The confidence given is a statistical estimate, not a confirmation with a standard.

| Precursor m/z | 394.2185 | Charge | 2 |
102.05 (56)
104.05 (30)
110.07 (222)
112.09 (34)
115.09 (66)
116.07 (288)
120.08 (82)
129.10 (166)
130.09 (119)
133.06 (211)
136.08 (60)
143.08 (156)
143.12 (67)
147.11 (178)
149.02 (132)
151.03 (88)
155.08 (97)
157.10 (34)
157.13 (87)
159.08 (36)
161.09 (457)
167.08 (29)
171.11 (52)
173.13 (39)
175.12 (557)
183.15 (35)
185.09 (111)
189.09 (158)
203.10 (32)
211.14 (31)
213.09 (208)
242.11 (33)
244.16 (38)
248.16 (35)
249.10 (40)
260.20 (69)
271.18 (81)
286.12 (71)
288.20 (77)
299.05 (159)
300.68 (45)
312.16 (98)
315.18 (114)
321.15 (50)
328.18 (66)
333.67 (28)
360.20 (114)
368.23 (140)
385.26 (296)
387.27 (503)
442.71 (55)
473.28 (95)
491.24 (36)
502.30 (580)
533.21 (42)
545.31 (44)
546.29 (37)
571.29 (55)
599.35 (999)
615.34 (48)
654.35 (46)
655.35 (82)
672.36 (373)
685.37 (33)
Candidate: TSPDVLR (99%)
Mods: none
Formula: C33H58N10O12
Calculated mass: 786.4236 Da
Explained intensity: 47%
Backbone bonds with an ion: 5 of 6
Measured neutral mass: 786.422 Da
Residues whose order the peaks leave open: T1-S2
Ion assignments: {"175.12": "y1", "288.20": "y2", "387.27": "y3", "502.30": "y4", "599.35": "y5", "189.09": "b2", "271.18": "y2-NH3", "161.09": "a2", "157.10": "int SP-CO", "167.08": "int SP-H2O", "185.09": "int SP", "213.09": "int PD", "312.16": "int PDV", "328.18": "int DVL", "112.09": "R-NH3 immonium"}

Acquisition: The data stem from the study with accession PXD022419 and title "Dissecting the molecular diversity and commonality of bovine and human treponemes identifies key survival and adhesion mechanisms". Sample details: material: cell pellet. Cleavage enzyme: trypsin. The spectra were recorded on Q Exactive.